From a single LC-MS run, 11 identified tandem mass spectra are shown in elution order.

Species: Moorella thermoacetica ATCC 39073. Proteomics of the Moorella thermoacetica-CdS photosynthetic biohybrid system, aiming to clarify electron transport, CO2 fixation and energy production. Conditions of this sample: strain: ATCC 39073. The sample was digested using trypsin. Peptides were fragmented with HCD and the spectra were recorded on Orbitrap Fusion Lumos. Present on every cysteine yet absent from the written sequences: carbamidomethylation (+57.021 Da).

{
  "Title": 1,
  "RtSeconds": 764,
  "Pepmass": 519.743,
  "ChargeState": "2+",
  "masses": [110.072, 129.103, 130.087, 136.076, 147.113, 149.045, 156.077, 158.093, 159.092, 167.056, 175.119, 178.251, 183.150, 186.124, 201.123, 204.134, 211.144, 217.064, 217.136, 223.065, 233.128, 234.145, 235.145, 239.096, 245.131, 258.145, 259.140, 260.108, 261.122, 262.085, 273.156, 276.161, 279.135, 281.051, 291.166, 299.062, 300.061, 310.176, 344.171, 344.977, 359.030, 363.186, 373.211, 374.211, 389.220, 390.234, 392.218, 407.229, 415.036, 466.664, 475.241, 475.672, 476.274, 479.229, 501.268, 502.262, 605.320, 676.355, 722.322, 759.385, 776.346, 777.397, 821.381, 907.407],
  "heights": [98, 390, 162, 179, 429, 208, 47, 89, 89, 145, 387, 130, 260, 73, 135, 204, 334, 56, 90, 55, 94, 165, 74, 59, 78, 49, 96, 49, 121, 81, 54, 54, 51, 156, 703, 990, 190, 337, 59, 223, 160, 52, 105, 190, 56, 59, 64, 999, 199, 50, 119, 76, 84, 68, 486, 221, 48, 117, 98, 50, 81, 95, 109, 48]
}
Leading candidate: M(ox)NTAELESK
Probability: 90%
Monoisotopic mass: 1037.4699 Da; Explained intensity: 15%
Matched peaks: 147.113: y1 | 129.103: y1-H2O | 234.145: y2 | 130.087: y1-NH3 | 676.355: y6 | 777.397: y7 | 476.274: y4 | 262.085: b2 | 363.186: y3 | 759.385: y7-H2O | 605.320: y5

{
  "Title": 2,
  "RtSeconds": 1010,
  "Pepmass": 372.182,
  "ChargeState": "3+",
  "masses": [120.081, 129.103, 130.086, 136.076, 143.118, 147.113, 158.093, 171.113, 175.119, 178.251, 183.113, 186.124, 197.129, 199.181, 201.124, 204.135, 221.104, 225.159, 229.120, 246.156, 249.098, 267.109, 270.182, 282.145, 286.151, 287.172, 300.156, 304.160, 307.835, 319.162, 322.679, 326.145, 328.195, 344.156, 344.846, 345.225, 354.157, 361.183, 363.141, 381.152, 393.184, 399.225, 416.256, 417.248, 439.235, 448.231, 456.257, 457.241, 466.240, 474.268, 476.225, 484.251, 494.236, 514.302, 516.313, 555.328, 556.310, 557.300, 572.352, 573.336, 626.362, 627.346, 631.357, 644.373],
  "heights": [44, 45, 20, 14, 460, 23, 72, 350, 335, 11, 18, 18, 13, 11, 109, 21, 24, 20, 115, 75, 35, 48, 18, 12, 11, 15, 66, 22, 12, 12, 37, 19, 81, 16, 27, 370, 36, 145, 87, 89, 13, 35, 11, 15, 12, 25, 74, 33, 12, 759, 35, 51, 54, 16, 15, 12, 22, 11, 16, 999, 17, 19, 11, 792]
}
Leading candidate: EHNLM(ox)IGER
Probability: 99%
Monoisotopic mass: 1113.5237 Da; Explained intensity: 32%
Matched peaks: 474.268: y4 | 175.119: y1 | 361.183: y3 | 381.152: b3 | 363.141: b3-H2O | 456.257: y4-H2O | 158.093: y1-NH3 | 300.156: internal IGE | 494.236: b4 | 267.109: b2 | 249.098: b2-H2O | 476.225: b4-H2O | 457.241: y4-NH3 | 304.160: y2 | 344.156: y3-NH3 | 466.240: a4 | 282.145: internal IGE-H2O | 286.151: y2-H2O
Probably co-isolated: VAVEVAR [z=2] - 171.113: b2 | 246.156: y2 | 270.182: b3 | 345.225: y3 | 399.225: b4 | 573.336: y5 | 644.373: y6

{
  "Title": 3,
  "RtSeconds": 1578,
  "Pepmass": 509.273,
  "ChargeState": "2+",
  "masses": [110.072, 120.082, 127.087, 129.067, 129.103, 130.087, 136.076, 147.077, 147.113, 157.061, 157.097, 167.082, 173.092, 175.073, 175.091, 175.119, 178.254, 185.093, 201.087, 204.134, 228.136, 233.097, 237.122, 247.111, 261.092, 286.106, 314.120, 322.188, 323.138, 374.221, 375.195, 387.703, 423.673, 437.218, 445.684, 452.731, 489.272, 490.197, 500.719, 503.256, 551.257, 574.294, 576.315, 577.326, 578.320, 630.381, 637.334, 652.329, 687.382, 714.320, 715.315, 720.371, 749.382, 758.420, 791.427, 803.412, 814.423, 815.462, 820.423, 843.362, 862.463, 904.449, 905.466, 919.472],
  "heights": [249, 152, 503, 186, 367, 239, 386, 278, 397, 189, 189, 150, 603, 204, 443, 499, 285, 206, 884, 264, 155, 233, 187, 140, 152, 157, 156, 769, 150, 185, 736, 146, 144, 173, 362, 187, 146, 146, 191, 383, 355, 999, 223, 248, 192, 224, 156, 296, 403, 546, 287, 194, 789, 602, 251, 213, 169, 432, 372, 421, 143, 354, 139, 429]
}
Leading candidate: AMNAGVEVVK
Probability: 90%
Monoisotopic mass: 1016.5325 Da; Explained intensity: 11%
Matched peaks: 175.091: a2 | 815.462: y8 | 147.113: y1 | 129.103: y1-H2O | 130.087: y1-NH3 | 630.381: y6
Probably co-isolated: SSEYNDFR [z=2] - 175.073: b2 | 175.119: y1 | 322.188: y2 | 437.218: y3 | 551.257: y4 | 714.320: y5 | 843.362: y6

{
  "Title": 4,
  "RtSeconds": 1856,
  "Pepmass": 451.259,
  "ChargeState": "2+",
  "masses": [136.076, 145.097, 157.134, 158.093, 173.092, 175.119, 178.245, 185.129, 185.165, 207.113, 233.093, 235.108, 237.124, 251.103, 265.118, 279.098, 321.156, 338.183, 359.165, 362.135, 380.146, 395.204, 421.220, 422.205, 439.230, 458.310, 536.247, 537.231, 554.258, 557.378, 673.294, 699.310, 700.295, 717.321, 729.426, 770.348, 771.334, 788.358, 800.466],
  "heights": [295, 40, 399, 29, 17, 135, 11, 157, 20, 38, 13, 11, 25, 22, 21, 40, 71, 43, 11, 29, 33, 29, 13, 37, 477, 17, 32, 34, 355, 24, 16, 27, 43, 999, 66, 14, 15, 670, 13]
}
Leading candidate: TAGDVLAVR
Probability: 90%
Monoisotopic mass: 900.5029 Da; Explained intensity: 8%
Matched peaks: 175.119: y1 | 729.426: y7 | 145.097: a2 | 158.093: y1-NH3 | 557.378: y5 | 173.092: b2 | 458.310: y4 | 800.466: y8
Probably co-isolated: LAYDTYR [z=2] - 185.129: b2 | 338.183: y2 | 439.230: y3 | 554.258: y4 | 717.321: y5 | 788.358: y6

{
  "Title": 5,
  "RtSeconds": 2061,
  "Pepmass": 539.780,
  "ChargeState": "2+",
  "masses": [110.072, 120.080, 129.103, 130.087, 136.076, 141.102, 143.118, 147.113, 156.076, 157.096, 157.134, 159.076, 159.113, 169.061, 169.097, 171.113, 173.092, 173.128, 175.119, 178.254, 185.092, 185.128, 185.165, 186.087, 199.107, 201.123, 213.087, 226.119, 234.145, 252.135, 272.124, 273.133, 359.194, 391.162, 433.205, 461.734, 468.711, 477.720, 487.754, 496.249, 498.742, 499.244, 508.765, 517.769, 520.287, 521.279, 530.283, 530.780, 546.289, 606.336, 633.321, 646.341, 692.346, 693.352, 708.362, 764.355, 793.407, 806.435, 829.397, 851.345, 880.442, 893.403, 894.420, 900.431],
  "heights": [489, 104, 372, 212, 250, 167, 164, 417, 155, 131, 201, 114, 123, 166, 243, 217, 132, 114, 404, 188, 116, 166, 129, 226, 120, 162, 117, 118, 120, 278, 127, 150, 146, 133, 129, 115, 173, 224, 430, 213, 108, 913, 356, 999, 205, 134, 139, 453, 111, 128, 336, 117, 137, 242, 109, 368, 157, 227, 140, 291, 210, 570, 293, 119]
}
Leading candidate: TPSFTVSPDK
Probability: 90%
Monoisotopic mass: 1077.5342 Da; Explained intensity: 17%
Matched peaks: 147.113: y1 | 129.103: y1-H2O | 633.321: b6 | 171.113: a2 | 130.087: y1-NH3 | 880.442: y8 | 793.407: y7 | 359.194: y3 | 433.205: b4 | 199.107: b2 | 646.341: y6 | 120.080: imm(F)

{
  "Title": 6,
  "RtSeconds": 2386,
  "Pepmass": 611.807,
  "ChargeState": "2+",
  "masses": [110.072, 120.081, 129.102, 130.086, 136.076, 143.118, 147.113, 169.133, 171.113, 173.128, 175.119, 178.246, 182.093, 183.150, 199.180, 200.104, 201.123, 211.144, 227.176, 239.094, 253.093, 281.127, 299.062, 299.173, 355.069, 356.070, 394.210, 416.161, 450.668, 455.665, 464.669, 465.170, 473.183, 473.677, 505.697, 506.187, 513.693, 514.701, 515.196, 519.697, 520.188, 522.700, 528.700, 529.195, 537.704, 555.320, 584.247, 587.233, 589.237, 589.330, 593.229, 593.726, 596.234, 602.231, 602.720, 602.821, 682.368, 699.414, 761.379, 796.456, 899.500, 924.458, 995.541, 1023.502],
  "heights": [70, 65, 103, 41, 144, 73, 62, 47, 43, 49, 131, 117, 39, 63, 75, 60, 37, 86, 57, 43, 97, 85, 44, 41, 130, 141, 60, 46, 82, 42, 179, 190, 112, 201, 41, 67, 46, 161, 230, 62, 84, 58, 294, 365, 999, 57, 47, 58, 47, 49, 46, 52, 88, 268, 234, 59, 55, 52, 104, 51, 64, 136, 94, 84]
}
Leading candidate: QAVYGDDVISR
Probability: 90%
Monoisotopic mass: 1221.5990 Da; Explained intensity: 9%
Matched peaks: 136.076: imm(Y) | 175.119: y1 | 761.379: y7 | 1023.502: y9 | 200.104: b2 | 589.330: y5 | 299.173: b3 | 182.093: b2-H2O

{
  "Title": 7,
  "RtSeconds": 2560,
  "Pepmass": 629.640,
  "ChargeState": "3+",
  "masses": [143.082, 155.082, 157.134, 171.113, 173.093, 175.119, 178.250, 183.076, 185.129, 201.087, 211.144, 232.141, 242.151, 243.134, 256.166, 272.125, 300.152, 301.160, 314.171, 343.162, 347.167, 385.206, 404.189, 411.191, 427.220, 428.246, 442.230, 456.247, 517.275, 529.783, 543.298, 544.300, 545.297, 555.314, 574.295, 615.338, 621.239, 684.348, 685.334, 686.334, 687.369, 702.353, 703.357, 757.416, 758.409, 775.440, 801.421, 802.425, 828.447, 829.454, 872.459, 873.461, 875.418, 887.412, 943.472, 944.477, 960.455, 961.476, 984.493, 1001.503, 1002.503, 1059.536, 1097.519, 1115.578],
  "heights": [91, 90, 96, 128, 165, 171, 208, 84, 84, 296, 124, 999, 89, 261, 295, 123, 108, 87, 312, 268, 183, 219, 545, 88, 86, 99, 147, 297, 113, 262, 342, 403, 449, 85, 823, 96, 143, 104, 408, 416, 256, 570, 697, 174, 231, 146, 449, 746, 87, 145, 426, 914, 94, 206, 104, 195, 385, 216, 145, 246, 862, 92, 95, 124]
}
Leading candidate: LGETELFHPTGETYHR
Probability: 90%
Monoisotopic mass: 1885.8959 Da; Explained intensity: 6%
Matched peaks: 960.455: y8 | 887.412: y15++ | 175.119: y1 | 171.113: b2 | 300.152: b3 | 1097.519: y9

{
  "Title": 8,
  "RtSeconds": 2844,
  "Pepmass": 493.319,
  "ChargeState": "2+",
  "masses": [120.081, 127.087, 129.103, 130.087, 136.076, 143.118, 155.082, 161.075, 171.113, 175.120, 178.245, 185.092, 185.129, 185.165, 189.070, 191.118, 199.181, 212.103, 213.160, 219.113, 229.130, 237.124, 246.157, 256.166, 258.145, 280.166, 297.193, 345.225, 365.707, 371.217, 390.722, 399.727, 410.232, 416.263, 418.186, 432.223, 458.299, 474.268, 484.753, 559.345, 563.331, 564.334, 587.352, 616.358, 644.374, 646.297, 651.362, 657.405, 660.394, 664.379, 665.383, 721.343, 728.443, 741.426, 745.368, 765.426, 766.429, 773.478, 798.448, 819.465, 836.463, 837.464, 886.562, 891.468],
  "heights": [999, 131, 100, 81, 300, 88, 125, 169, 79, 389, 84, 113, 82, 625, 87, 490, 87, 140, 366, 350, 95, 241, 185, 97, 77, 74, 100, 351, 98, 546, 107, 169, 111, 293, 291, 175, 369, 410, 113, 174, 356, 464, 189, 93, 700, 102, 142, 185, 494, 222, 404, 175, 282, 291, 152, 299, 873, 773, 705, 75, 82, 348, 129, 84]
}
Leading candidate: VLITTPTIK
Probability: 99%
Monoisotopic mass: 984.6219 Da; Explained intensity: 19%; Protein: CheC, inhibitor of MCP methylation (Moth_0805, Q2RKB6); Species: Moorella thermoacetica
Matched peaks: 773.478: y7 | 185.165: a2 | 660.394: y6 | 458.299: y4 | 213.160: b2 | 559.345: y5 | 886.562: y8 | 129.103: y1-H2O | 130.087: y1-NH3
Probably co-isolated: FATTFAVAR [z=2] - 175.120: y1 | 219.113: b2 | 246.157: y2 | 345.225: y3 | 416.263: y4 | 563.331: y5 | 664.379: y6 | 765.426: y7 | 836.463: y8

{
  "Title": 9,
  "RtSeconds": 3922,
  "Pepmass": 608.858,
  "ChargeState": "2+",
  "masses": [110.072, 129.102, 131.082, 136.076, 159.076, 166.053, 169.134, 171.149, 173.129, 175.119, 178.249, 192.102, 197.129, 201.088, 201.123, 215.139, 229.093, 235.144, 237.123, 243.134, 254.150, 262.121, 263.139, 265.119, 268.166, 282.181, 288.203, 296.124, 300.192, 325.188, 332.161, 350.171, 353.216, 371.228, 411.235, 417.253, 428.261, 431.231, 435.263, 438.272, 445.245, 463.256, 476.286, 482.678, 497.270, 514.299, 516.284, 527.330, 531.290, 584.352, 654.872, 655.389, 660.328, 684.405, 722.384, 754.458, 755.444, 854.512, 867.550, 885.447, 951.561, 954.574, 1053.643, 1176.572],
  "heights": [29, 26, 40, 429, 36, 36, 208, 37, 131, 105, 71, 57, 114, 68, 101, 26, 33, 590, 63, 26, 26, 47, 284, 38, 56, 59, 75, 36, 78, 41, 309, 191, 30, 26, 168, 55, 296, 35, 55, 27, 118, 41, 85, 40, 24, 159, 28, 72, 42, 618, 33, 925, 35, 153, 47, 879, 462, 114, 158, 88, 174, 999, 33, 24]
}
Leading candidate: YVSIVAGVPGVR
Probability: 99%
Monoisotopic mass: 1215.6976 Da; Explained intensity: 75%
Matched peaks: 954.574: y10 | 655.389: y7 | 754.458: y8 | 584.352: y6 | 235.144: a2 | 136.076: imm(Y) | 332.161: b3-H2O | 428.261: y4 | 263.139: b2 | 169.134: internal VP-CO | 350.171: b3 | 411.235: y4-NH3 | 867.550: y9 | 173.129: internal SI-CO | 445.245: b4-H2O | 197.129: internal VP | 175.119: y1 | 201.123: internal SI | 300.192: internal VSI | 527.330: y5 | 282.181: internal VSI-H2O | 435.263: a4 | 325.188: internal AGVP | 463.256: b4 | 1053.643: y11 | 353.216: internal VPGV | 371.228: internal SIVA | 254.150: internal GVP
Probably co-isolated: YTPVAGIPELR [z=2] - 265.119: b2 | 288.203: y2 | 514.299: y4 | 684.405: y6 | 755.444: y7 | 854.512: y8 | 951.561: y9

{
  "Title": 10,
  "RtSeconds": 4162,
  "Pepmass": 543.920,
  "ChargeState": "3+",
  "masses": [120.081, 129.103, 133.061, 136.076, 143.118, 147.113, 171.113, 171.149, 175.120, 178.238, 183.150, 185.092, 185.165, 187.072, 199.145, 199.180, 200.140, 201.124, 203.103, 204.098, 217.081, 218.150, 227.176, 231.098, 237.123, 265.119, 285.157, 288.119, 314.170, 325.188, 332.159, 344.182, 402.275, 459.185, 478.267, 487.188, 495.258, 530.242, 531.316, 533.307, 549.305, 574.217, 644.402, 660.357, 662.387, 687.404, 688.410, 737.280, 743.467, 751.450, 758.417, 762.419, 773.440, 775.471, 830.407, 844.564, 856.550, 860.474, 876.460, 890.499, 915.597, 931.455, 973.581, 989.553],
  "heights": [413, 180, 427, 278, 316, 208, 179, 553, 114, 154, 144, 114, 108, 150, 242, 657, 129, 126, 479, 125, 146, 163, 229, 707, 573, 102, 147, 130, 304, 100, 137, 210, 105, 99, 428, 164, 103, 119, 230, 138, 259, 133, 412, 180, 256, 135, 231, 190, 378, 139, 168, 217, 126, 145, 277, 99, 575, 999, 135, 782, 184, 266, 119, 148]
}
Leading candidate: TYSEAFTGGWHAFR
Probability: 90%
Monoisotopic mass: 1628.7372 Da; Explained intensity: 13%
Matched peaks: 237.123: a2 | 120.081: imm(F) | 136.076: imm(Y) | 830.407: y7 | 931.455: y8 | 175.120: y1 | 265.119: b2
Probably co-isolated: VVDLLAPYAK [z=2] - 147.113: y1 | 199.145: b2 | 218.150: y2 | 314.170: b3 | 478.267: y4 | 549.305: y5 | 662.387: y6 | 775.471: y7 | 890.499: y8

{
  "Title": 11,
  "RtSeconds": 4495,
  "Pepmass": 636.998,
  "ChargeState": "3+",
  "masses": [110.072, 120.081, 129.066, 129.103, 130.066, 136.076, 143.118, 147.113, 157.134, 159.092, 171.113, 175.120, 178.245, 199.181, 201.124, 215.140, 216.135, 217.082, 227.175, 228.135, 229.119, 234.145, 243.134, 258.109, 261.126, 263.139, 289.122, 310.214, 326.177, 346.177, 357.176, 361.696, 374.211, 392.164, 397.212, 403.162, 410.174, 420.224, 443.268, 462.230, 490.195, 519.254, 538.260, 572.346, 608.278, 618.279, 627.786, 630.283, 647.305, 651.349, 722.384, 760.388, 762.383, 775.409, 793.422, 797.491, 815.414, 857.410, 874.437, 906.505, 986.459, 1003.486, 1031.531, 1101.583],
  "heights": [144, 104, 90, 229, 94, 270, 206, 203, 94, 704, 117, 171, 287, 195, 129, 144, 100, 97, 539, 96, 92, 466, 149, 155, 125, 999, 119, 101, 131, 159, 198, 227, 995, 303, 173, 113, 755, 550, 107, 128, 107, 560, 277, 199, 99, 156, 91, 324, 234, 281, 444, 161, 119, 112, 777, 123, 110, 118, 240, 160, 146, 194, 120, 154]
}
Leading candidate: HTAEVLAALENLQGGGNSK
Probability: 99%
Monoisotopic mass: 1907.9701 Da; Explained intensity: 39%
Matched peaks: 793.422: b8 | 519.254: y6 | 234.145: y2 | 722.384: b7 | 630.283: y7-NH3 | 651.349: b6 | 538.260: b5 | 874.437: y9 | 647.305: y7 | 129.103: y1-H2O | 361.696: b7++ | 147.113: y1 | 357.176: internal LEN | 1003.486: y10 | 397.212: b8++ | 760.388: y8 | 906.505: b9 | 986.459: y10-NH3 | 110.072: imm(H) | 326.177: b6++ | 462.230: y5 | 857.410: y9-NH3 | 775.409: b8-H2O | 216.135: y2-H2O